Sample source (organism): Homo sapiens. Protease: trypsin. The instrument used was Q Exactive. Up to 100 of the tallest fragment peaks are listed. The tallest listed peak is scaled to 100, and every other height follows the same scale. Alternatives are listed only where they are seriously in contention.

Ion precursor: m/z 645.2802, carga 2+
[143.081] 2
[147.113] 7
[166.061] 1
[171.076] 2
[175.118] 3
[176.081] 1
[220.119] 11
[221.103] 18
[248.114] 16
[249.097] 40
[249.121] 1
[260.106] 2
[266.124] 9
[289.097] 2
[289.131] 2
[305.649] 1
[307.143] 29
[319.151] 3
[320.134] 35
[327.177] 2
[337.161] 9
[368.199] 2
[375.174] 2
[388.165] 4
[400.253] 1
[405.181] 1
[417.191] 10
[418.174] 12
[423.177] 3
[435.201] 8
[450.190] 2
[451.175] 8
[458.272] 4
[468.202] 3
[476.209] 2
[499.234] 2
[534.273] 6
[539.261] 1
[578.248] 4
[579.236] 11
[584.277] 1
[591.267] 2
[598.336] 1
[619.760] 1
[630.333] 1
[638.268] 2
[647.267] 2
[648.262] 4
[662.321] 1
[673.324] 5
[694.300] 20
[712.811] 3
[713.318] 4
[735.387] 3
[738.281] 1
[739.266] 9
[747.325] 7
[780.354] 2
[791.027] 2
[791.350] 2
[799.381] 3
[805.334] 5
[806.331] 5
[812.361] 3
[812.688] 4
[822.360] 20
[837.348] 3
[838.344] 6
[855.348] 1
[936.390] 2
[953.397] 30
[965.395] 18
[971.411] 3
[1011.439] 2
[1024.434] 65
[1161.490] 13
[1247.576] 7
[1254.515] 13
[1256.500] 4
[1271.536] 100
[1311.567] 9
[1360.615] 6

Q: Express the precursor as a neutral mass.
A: 1288.546 Da, the result of (m/z minus 1.00728) times 2.

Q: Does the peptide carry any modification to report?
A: Yes. Modification list: carbamidomethylation on C6 and carbamidomethylation on C9.

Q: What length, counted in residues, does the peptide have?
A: Number of residues: 10.

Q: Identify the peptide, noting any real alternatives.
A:
1. QHAMQC[+57.0215]VQC[+57.0215]K - 0.99

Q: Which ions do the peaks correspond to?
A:
y1 147.11
b2-H2O 248.11
b2-NH3 249.10
internal-MQ 260.11
b2 266.12
internal-QC[+57.0215] 289.10
y2-H2O 289.13
y2 307.14
b3-H2O 319.15
b3-NH3 320.13
b3 337.16
internal-QC[+57.0215]V 388.17
y3-H2O 417.19
y3-NH3 418.17
y3 435.20
b4-H2O 450.19
b4-NH3 451.18
b4 468.20
y4 534.27
b5-H2O 578.25
b5-NH3 579.24
y5 694.30
b6-H2O 738.28
b6-NH3 739.27
y6-NH3 805.33
y6-NH3 M+1 806.33
y6 822.36
b7-H2O 837.35
y7 953.40
y8 1024.43
y9 1161.49

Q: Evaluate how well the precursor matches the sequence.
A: The m/z calculates to 645.2810, so the error is -1.3 ppm.

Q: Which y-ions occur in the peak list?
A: y1, y2, y3, y4, y5, y6, y7, y8 and y9.